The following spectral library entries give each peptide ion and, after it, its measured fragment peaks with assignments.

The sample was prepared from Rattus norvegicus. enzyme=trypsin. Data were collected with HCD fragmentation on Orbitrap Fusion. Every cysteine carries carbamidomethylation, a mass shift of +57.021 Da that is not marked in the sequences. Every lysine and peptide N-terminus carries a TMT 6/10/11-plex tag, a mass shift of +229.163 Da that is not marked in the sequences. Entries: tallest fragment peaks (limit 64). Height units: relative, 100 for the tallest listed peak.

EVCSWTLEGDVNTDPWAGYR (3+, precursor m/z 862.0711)
120.081 ... 8
136.075 ... 12 = Y immonium
159.091 ... 18 = W immonium
167.081 ... 5
169.133 ... 7
175.119 ... 12 = y1
187.090 ... 9
187.144 ... 9 = internal TL-CO
197.128 ... 6 = internal TL-H2O
215.085 ... 22
215.139 ... 7 = internal TL
217.082 ... 4 = internal TD
227.103 ... 7
230.170 ... 42 = whole tag
243.133 ... 6 = internal LE
248.181 ... 6
256.144 ... 7 = internal PW-CO
273.212 ... 5
284.088 ... 5
284.139 ... 10 = internal PW
290.162 ... 5
301.207 ... 6
309.155 ... 6
312.155 ... 12
327.167 ... 5
331.218 ... 4 = a1
359.212 ... 13 = b1
372.245 ... 11
376.276 ... 39
383.194 ... 4
395.205 ... 7 = y3
425.250 ... 5
443.196 ... 17
458.282 ... 13 = b2
466.241 ... 7 = y4
473.329 ... 5
485.329 ... 9
489.360 ... 5
494.236 ... 5
529.808 ... 6
562.356 ... 6
577.273 ... 5
590.317 ... 7 = a3
611.314 ... 5
618.312 ... 17 = b3
642.854 ... 5
652.320 ... 8 = y5
677.351 ... 8 = a4
687.334 ... 7 = b4-H2O
705.344 ... 26 = b4
732.347 ... 7 = y6-NH3
749.373 ... 100 = y6
763.418 ... 7
807.436 ... 9
845.403 ... 22
891.424 ... 15 = b5
948.446 ... 6
949.484 ... 5
974.460 ... 18 = b6-H2O
992.472 ... 13 = b6
1050.503 ... 4
1079.488 ... 9 = y9
1178.562 ... 6 = y10
1406.650 ... 5 = b10
Confidence: 0.99

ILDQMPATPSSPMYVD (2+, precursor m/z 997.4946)
120.081 ... 8
136.076 ... 28 = Y immonium
141.102 ... 5
153.102 ... 34
157.097 ... 7
159.092 ... 8
167.081 ... 12
169.097 ... 11
175.119 ... 4
181.097 ... 4
181.599 ... 8
185.092 ... 8
188.159 ... 5
199.108 ... 6
201.105 ... 46
229.100 ... 42
230.170 ... 64 = whole tag
233.113 ... 6 = y2
235.144 ... 28
236.103 ... 9
242.150 ... 5
248.181 ... 13
252.134 ... 10 = internal PAT-H2O
254.113 ... 22 = internal PSS-H2O
263.139 ... 8
267.116 ... 7
270.145 ... 15 = internal PAT
272.124 ... 5 = internal PSS
298.122 ... 10 = internal SPM-H2O
315.259 ... 24 = a1
316.132 ... 7 = internal SPM
337.150 ... 4
342.130 ... 5
343.254 ... 35 = b1
365.239 ... 6
376.276 ... 11
387.255 ... 5
392.164 ... 24 = internal PMY
415.251 ... 7
424.219 ... 6
433.297 ... 13
456.338 ... 19 = b2
491.233 ... 4 = internal PMYV
499.380 ... 4
532.365 ... 13
562.319 ... 4
571.365 ... 100 = b3
588.391 ... 17
631.435 ... 6
655.386 ... 5
671.429 ... 20 = a4
677.345 ... 10
699.423 ... 96 = b4
734.364 ... 4
802.469 ... 22 = a5
830.463 ... 79 = b5
927.517 ... 6 = b6
970.558 ... 7
1055.575 ... 5
1056.583 ... 6
1081.590 ... 6 = b8-H2O
1082.593 ... 9
1099.599 ... 12 = b8
1100.602 ... 12 = b8 M+1
Confidence: 0.99

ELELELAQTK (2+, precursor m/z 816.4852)
120.080 ... 3
173.149 ... 5
175.119 ... 2
175.156 ... 3
176.159 ... 5
176.165 ... 2
186.153 ... 7
188.159 ... 8
188.166 ... 2
197.128 ... 3
215.139 ... 7 = internal LE-CO
225.123 ... 2 = internal LE-H2O
229.166 ... 6
230.170 ... 100 = whole tag
230.177 ... 5
243.133 ... 14 = internal LE
248.180 ... 6
287.191 ... 5
313.244 ... 2
314.171 ... 2 = internal ELA
331.217 ... 30 = a1
356.218 ... 5 = internal LEL
359.213 ... 63 = b1
372.176 ... 3 = internal ELE
376.276 ... 26 = y1
388.239 ... 2
433.297 ... 2
444.302 ... 15 = a2
459.313 ... 2 = y2-H2O
467.250 ... 2
472.297 ... 28 = b2
477.323 ... 21 = y2
485.259 ... 3 = internal LELE
501.279 ... 3
502.282 ... 4
529.319 ... 5
572.350 ... 2
573.345 ... 17 = a3
587.371 ... 3 = y3-H2O
588.355 ... 4 = y3-NH3
600.352 ... 4
601.339 ... 72 = b3
605.382 ... 14 = y3
676.419 ... 18 = y4
686.428 ... 6 = a4
714.423 ... 31 = b4
715.374 ... 8
789.502 ... 12 = y5
807.480 ... 2 = parent-H2O²⁺
825.453 ... 2 = b5-H2O
843.465 ... 63 = b5
918.544 ... 6 = y6
956.549 ... 22 = b6
1027.586 ... 11 = b7
1031.627 ... 6 = y7
1044.616 ... 3
1155.645 ... 2 = b8
1160.667 ... 2 = y8
1273.751 ... 3 = y9
1402.798 ... 2
1473.839 ... 3
1474.831 ... 3
1476.850 ... 2
1477.835 ... 2
Confidence: 0.99